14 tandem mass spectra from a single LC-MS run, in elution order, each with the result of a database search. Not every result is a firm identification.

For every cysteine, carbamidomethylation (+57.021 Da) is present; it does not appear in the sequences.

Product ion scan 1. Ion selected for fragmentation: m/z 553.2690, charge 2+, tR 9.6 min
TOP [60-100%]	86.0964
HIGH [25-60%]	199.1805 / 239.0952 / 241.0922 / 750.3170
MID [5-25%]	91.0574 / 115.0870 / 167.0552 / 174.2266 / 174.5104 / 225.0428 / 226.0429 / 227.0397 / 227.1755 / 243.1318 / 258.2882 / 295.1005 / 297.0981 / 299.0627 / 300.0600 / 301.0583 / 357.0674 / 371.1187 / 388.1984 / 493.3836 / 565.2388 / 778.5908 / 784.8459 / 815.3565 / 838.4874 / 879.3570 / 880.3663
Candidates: {"ILEGQNM[Oxidation]ER": "highly likely"}
Neutral mass: 1104.523 Da
Ions assigned: 86.0964 -> immonium L/I | 199.1805 -> a_2 | 750.3170 -> y_6 | 880.3663 -> y_7 iso1 | 879.3570 -> y_7 | 227.1755 -> b_2 | 565.2388 -> y_4

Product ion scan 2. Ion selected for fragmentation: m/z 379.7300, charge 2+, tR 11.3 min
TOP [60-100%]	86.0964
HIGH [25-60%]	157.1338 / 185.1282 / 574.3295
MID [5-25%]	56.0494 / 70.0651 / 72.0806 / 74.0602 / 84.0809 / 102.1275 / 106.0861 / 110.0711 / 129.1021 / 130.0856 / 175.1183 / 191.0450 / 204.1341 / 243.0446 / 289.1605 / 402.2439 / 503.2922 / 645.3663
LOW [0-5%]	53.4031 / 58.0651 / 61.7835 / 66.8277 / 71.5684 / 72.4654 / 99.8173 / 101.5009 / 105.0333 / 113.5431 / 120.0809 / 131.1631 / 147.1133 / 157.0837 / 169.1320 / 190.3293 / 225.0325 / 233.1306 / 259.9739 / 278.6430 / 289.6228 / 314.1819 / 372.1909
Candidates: {"LAATLNR": "almost certain"}
Neutral mass: 757.445 Da
Ions assigned: 86.0964 -> immonium L/I | 157.1338 -> a_2 | 185.1282 -> b_2 | 574.3295 -> y_5 | 74.0602 -> immonium T | 645.3663 -> y_6 | 503.2922 -> y_4 | 175.1183 -> y_1 | 402.2439 -> y_3 | 289.1605 -> y_2 | 314.1819 -> y_6-H2O^2

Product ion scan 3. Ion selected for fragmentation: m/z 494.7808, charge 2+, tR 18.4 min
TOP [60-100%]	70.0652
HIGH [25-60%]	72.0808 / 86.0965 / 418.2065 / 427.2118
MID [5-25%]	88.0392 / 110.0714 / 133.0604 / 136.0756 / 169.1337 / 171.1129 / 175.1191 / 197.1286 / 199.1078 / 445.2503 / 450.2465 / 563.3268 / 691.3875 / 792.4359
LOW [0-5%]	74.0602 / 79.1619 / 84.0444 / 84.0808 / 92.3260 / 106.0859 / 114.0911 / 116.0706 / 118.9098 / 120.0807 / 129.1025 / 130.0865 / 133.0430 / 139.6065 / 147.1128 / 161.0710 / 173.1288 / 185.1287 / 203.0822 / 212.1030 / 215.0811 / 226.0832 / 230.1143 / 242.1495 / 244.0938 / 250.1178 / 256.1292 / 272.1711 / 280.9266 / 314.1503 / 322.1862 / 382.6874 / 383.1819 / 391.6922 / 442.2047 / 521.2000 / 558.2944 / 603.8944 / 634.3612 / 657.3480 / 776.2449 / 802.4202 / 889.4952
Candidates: {"VPTGAIQFR": "almost certain"}
Neutral mass: 987.547 Da
Ions assigned: 70.0652 -> immonium P | 86.0965 -> immonium L/I | 72.0808 -> immonium V | 792.4359 -> y_7 | 691.3875 -> y_6 | 445.2503 -> y_8^2 | 171.1129 -> internal-PT-CO | 169.1337 -> a_2 | 199.1078 -> internal-PT | 197.1286 -> b_2 | 175.1191 -> y_1 | 450.2465 -> y_3 | 563.3268 -> y_4 | 84.0444 -> immonium Q-NH3 | 322.1862 -> y_2 | 634.3612 -> y_5 | 120.0807 -> immonium F | 242.1495 -> internal-IQ | 74.0602 -> immonium T | 230.1143 -> internal-TGA | 889.4952 -> y_8 | 212.1030 -> internal-TGA-H2O | 256.1292 -> internal-PTG | 185.1287 -> internal-AI

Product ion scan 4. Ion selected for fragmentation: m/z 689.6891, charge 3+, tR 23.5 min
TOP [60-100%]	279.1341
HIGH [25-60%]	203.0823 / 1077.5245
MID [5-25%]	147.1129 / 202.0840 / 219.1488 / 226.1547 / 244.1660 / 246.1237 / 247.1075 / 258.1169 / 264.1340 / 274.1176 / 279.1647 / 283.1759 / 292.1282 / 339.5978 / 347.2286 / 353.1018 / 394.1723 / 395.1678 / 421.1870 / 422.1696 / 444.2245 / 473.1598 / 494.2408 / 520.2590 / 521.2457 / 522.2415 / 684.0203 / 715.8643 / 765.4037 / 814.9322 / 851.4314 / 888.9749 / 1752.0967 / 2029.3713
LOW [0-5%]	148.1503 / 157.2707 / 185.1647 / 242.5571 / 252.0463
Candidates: {"QYFVVAGPKPEGFGQDSLK": "highly likely"}
Neutral mass: 2066.045 Da
Ions assigned: 1077.5245 -> y_10 | 715.8643 -> y_14^2 | 765.4037 -> b_7 | 814.9322 -> y_16^2 | 264.1340 -> a_2 | 422.1696 -> b_3-NH3 | 147.1129 -> y_1 | 347.2286 -> y_3 | 851.4314 -> y_8 | 421.1870 -> b_3-H2O | 684.0203 -> p-NH3^3 | 520.2590 -> b_4-H2O | 274.1176 -> b_2-H2O | 283.1759 -> internal-GPK | 521.2457 -> b_4-NH3 | 292.1282 -> b_2

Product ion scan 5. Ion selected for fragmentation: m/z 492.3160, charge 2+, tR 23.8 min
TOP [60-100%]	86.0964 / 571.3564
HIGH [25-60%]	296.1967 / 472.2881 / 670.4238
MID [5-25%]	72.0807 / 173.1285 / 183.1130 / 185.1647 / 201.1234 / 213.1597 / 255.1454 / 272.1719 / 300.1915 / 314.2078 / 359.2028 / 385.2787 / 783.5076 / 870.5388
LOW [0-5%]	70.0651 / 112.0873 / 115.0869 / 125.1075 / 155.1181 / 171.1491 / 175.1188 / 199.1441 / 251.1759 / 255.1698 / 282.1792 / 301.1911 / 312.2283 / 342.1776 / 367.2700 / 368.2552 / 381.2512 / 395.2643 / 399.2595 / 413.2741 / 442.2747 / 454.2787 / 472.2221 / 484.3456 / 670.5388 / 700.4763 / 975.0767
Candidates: {"LSLVVISPR": "almost certain"}
Neutral mass: 982.617 Da
Ions assigned: 86.0964 -> immonium L/I | 571.3564 -> y_5 | 670.4238 -> y_6 | 296.1967 -> b_3-H2O | 472.2881 -> y_4 | 201.1234 -> b_2 | 185.1647 -> internal-LV-CO | 173.1285 -> a_2 | 359.2028 -> y_3 | 213.1597 -> internal-LV | 783.5076 -> y_7 | 255.1454 -> y_2-NH3 | 314.2078 -> b_3 | 300.1915 -> internal-SLV | 72.0807 -> immonium V | 870.5388 -> y_8 | 183.1130 -> b_2-H2O | 272.1719 -> y_2 | 385.2787 -> a_4 | 413.2741 -> b_4 | 171.1491 -> internal-VV-CO | 175.1188 -> y_1 | 342.1776 -> y_3-NH3 | 199.1441 -> internal-VV | 70.0651 -> immonium P | 312.2283 -> internal-LVV | 399.2595 -> internal-SLVV | 395.2643 -> b_4-H2O | 454.2787 -> y_4-H2O | 282.1792 -> internal-SLV-H2O | 112.0873 -> immonium R-NH3

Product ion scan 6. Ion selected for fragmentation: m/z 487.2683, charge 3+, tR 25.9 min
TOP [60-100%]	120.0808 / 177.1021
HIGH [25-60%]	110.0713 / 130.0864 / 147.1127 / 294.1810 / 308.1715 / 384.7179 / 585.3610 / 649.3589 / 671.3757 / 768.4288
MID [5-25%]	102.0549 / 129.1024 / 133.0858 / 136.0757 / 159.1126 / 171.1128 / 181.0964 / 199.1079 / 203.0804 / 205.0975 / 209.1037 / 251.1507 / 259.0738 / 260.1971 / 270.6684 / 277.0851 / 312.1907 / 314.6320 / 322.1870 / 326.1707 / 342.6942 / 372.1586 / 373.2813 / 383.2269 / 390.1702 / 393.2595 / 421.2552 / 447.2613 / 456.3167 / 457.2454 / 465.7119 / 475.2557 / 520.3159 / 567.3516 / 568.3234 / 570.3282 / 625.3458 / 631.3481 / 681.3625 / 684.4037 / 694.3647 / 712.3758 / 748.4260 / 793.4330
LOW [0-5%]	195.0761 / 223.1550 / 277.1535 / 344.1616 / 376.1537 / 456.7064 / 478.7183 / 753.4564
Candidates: {"VAHLFGSVEM[Oxidation]LIK": "highly likely"}
Neutral mass: 1458.783 Da
Ions assigned: 120.0808 -> immonium F | 147.1127 -> y_1 | 649.3589 -> y_5 | 308.1715 -> b_3 | 585.3610 -> y_5-CH4SO | 130.0864 -> y_1-NH3 | 110.0713 -> immonium H | 694.3647 -> b_7-H2O | 129.1024 -> y_1-H2O | 712.3758 -> b_7 | 421.2552 -> b_4 | 260.1971 -> y_2 | 209.1037 -> internal-AH | 520.3159 -> y_4 | 277.0851 -> internal-EM[Oxidation] | 171.1128 -> b_2 | 251.1507 -> internal-HL | 322.1870 -> internal-AHL | 631.3481 -> y_5-H2O | 625.3458 -> b_6 | 259.0738 -> internal-EM[Oxidation]-H2O | 102.0549 -> immonium E | 748.4260 -> y_6 | 390.1702 -> internal-EM[Oxidation]L | 372.1586 -> internal-EM[Oxidation]L-H2O | 373.2813 -> y_3 | 456.3167 -> y_4-CH4SO | 568.3234 -> b_5 | 393.2595 -> a_4 | 793.4330 -> b_8-H2O | 223.1550 -> internal-HL-CO | 376.1537 -> internal-VEM[Oxidation]
Another precursor seems to contribute: GFPTIYFK, charge 2, m/z 486.76; its peaks: 205.0975 -> b_2 | 294.1810 -> y_2 | 457.2454 -> y_3 | 570.3282 -> y_4 | 671.3757 -> y_5 | 768.4288 -> y_6

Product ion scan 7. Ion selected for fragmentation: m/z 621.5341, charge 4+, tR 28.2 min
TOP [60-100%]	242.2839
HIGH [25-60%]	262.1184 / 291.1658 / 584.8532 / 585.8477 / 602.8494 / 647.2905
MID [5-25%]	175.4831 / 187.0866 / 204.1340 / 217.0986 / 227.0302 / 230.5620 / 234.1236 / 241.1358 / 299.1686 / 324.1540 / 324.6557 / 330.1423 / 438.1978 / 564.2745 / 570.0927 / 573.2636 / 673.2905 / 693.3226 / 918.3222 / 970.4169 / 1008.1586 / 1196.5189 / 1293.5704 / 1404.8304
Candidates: {"FNVGGSGAWVTNPPENYESWSGK": "highly likely"}
Neutral mass: 2482.107 Da
Ions assigned: 291.1658 -> y_3 | 647.2905 -> y_11^2 | 262.1184 -> b_2 | 970.4169 -> y_8 | 693.3226 -> y_6 | 564.2745 -> y_5 | 438.1978 -> internal-NPPE | 1196.5189 -> y_10 | 673.2905 -> b_8-NH3 | 204.1340 -> y_2 | 1293.5704 -> y_11 | 324.1540 -> internal-PPE | 234.1236 -> a_2

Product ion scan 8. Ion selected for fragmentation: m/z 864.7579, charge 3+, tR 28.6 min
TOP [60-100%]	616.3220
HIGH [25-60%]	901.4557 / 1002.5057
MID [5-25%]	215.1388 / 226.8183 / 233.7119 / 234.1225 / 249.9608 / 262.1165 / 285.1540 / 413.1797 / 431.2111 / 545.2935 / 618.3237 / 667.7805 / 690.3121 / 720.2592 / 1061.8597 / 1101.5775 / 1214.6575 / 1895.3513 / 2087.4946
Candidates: {"AVNFGANSENM[Oxidation]QVLVTGLDPNVMR": "highly likely"}
Neutral mass: 2591.252 Da
Ions assigned: 616.3220 -> y_5 | 1002.5057 -> y_9 | 901.4557 -> y_8 | 1214.6575 -> y_11 | 1101.5775 -> y_10 | 285.1540 -> b_3 | 262.1165 -> internal-NF | 234.1225 -> internal-NF-CO

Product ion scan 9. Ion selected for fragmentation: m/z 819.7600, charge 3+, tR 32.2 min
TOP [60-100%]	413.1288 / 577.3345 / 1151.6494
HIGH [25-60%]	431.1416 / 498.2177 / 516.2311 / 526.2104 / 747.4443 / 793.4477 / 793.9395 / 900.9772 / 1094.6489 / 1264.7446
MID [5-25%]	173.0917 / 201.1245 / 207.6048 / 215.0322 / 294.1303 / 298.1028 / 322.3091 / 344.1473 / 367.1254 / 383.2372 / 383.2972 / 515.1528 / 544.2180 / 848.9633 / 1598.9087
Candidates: {"EADDLLSQGTYLGPLHGIPYGLK": "highly likely"}
Neutral mass: 2456.258 Da
Ions assigned: 1151.6494 -> y_11 | 577.3345 -> y_5 | 413.1288 -> b_4-H2O | 793.4477 -> y_15^2 | 747.4443 -> y_7 | 516.2311 -> a_5 | 900.9772 -> y_17^2 | 1264.7446 -> y_12 | 1094.6489 -> y_10 | 526.2104 -> b_5-H2O | 431.1416 -> b_4 | 848.9633 -> y_16-NH3^2 | 298.1028 -> b_3-H2O | 544.2180 -> b_5 | 344.1473 -> internal-DDL | 173.0917 -> a_2 | 201.1245 -> internal-LS

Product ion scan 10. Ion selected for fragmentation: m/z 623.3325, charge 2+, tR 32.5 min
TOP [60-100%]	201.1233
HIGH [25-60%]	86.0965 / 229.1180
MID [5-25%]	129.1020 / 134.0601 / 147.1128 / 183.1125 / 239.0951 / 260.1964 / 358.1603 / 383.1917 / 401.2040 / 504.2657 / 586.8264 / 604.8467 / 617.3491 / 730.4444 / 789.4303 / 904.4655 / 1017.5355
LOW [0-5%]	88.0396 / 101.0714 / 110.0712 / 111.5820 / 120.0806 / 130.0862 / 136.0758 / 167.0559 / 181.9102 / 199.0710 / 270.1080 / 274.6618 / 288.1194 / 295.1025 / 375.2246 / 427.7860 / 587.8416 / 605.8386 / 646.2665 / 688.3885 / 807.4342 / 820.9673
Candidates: {"DILDTAIEDIK": "almost certain"}
Neutral mass: 1244.650 Da
Ions assigned: 201.1233 -> a_2 | 86.0965 -> immonium L/I | 229.1180 -> b_2 | 904.4655 -> y_8 | 1017.5355 -> y_9 | 260.1964 -> y_2 | 789.4303 -> y_7 | 129.1020 -> y_1-H2O | 504.2657 -> y_4 | 617.3491 -> y_5 | 401.2040 -> internal-LDTA | 358.1603 -> internal-IED | 147.1128 -> y_1 | 688.3885 -> y_6 | 288.1194 -> internal-DTA | 375.2246 -> y_3 | 130.0862 -> y_1-NH3 | 88.0396 -> a_1 | 270.1080 -> internal-DTA-H2O

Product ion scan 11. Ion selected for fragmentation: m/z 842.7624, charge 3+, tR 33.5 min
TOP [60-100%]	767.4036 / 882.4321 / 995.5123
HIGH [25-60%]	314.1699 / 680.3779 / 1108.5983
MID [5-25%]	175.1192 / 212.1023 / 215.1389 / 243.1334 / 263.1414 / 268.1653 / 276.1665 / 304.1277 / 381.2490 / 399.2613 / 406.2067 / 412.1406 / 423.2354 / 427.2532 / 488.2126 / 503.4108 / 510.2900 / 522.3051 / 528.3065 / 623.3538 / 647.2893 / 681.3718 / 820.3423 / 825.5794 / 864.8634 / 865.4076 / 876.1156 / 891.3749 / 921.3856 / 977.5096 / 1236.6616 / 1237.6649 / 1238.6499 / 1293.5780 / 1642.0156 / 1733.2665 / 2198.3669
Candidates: {"ELAITPNSFSTEGAIIDSGTVFTR": "almost certain"}
Neutral mass: 2525.265 Da
Ions assigned: 882.4321 -> y_8 | 995.5123 -> y_9 | 767.4036 -> y_7 | 314.1699 -> b_3 | 680.3779 -> y_6 | 1108.5983 -> y_10 | 510.2900 -> b_5-H2O | 423.2354 -> y_3 | 243.1334 -> b_2 | 215.1389 -> a_2 | 1237.6649 -> y_12 iso1 | 623.3538 -> y_5 | 1236.6616 -> y_12 | 406.2067 -> y_3-NH3 | 528.3065 -> b_5 | 522.3051 -> y_4 | 427.2532 -> b_4 | 865.4076 -> y_8-NH3 | 212.1023 -> internal-PN | 977.5096 -> y_9-H2O | 399.2613 -> a_4 | 276.1665 -> y_2 | 175.1192 -> y_1

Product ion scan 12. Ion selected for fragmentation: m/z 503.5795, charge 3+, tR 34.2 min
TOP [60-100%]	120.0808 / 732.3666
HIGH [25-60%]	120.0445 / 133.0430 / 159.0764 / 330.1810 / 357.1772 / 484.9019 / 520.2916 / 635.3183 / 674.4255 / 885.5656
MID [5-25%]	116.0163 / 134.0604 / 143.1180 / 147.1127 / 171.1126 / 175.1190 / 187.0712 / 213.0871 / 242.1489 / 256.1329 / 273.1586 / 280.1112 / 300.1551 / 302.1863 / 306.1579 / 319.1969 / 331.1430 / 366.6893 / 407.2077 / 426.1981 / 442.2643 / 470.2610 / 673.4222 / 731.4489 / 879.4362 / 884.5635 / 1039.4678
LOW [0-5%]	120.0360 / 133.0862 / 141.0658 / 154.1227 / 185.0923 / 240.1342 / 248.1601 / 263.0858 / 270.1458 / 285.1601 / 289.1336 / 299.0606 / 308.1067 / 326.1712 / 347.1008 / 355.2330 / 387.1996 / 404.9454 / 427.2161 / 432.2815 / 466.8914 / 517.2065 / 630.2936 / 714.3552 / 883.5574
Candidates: {"DALGICFPDLTMR": "almost certain"}
Neutral mass: 1507.717 Da
Ions assigned: 120.0808 -> immonium F | 732.3666 -> y_6 | 520.2916 -> y_4 | 159.0764 -> a_2 | 635.3183 -> y_5 | 133.0430 -> immonium C(cam) | 357.1772 -> b_4 | 366.6893 -> y_6^2 | 187.0712 -> b_2 | 280.1112 -> internal-CF-CO | 213.0871 -> internal-PD | 879.4362 -> y_7 | 407.2077 -> y_3 | 175.1190 -> y_1 | 143.1180 -> internal-LG-CO | 331.1430 -> internal-GIC | 470.2610 -> b_5 | 1039.4678 -> y_8 | 300.1551 -> b_3 | 242.1489 -> internal-ALG | 171.1126 -> internal-LG | 442.2643 -> a_5 | 306.1579 -> y_2 | 308.1067 -> internal-CF | 326.1712 -> internal-PDL | 714.3552 -> y_6-H2O | 185.0923 -> internal-PD-CO | 355.2330 -> internal-ALGI | 289.1336 -> y_2-NH3 | 427.2161 -> internal-PDLT | 630.2936 -> b_6

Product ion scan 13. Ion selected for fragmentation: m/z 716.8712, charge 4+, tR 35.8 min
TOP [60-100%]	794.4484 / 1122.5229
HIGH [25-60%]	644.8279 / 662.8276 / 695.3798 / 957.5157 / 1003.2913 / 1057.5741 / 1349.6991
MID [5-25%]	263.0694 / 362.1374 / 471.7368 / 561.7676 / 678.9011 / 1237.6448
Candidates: {"QERPLAVYVVDM[Oxidation]VLLPEEMFGERK": "about even"}
Neutral mass: 2863.456 Da
Ions assigned: 1122.5229 -> y_9 | 794.4484 -> b_7 | 957.5157 -> b_8 | 695.3798 -> b_6 | 263.0694 -> internal-DM[Oxidation] | 561.7676 -> y_9^2 | 362.1374 -> internal-VDM[Oxidation]

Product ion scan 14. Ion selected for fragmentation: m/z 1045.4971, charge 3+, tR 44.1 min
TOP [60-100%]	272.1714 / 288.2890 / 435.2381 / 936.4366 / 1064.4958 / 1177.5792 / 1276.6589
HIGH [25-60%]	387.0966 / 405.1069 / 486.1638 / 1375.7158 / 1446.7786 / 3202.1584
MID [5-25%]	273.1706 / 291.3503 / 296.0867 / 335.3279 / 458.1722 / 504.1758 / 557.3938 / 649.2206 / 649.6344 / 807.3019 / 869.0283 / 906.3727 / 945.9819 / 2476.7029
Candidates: {"ECDVYGTVDFIFGNAAVVLQNCNLYPR": "highly likely"}
Neutral mass: 3133.469 Da
Ions assigned: 1177.5792 -> y_9 | 272.1714 -> y_2 | 1276.6589 -> y_10 | 1064.4958 -> y_8 | 435.2381 -> y_3 | 936.4366 -> y_7 | 387.0966 -> b_3-H2O | 1375.7158 -> y_11 | 486.1638 -> b_4-H2O | 405.1069 -> b_3 | 504.1758 -> b_4 | 807.3019 -> b_7-H2O | 906.3727 -> b_8-H2O

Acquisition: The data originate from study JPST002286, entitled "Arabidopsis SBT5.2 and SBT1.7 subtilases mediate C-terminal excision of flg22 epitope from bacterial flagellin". The study sought Arabidopsis apoplastic proteases that cleave bacterial flagellin at the C-terminus of the flg22 epitope. Proteins secreted into submerged culture medium were separated by native two-dimensional electrophoresis, active gel pieces were found with a fluorescence-quenching substrate and identified by in-gel digestion proteomics. Flagellin digests made with medium from wild-type and subtilase mutant plants were compared, and the leaf apoplast proteome was compared with the submerged culture medium proteome. Sample conditions: organism: Arabidopsis thaliana; strain: Columbia; material: native 2D gel piece of submerged culture medium; genotype: wild type; medium: B5 liquid medium with 1% sucrose; extract: in-gel Lys-C/trypsin digest. Digestion protease: trypsin. How were the spectra acquired? On Q Exactive, using HCD.